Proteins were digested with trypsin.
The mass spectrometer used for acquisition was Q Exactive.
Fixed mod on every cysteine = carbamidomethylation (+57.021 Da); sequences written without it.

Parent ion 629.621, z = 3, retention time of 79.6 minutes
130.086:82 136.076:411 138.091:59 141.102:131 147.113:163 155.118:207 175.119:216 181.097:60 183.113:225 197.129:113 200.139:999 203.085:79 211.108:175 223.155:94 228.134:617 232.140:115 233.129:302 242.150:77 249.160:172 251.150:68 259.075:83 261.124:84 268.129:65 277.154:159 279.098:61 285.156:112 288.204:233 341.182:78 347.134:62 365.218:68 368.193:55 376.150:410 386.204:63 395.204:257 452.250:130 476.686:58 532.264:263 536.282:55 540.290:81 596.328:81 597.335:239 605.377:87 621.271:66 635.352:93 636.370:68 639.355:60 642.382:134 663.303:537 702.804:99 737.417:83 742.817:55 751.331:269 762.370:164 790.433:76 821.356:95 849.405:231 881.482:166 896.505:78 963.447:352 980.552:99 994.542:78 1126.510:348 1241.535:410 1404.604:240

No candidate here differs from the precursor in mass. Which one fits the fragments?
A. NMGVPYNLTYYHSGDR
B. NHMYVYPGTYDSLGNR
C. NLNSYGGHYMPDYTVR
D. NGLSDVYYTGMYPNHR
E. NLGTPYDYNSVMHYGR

(E)

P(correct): 99%
Ions assigned: 136.08 = imm(Y); 175.12 = y1; 200.14 = a2; 211.11 = b2-NH3; 228.13 = b2; 232.14 = y2; 233.13 = internal PY-CO; 261.12 = internal PY; 268.13 = b3-NH3; 279.10 = internal YD; 285.16 = b3; 368.19 = b4-H2O; 376.15 = internal PYD; 386.20 = b4; 395.20 = y3; 532.26 = y4; 621.27 = y10++; 663.30 = y5; 702.80 = y11++; 742.82 = y12-NH3++; 751.33 = y12++; 762.37 = y6; 821.36 = y14-H2O++; 849.41 = y7; 963.45 = y8; 1126.51 = y9; 1241.54 = y10; 1404.60 = y11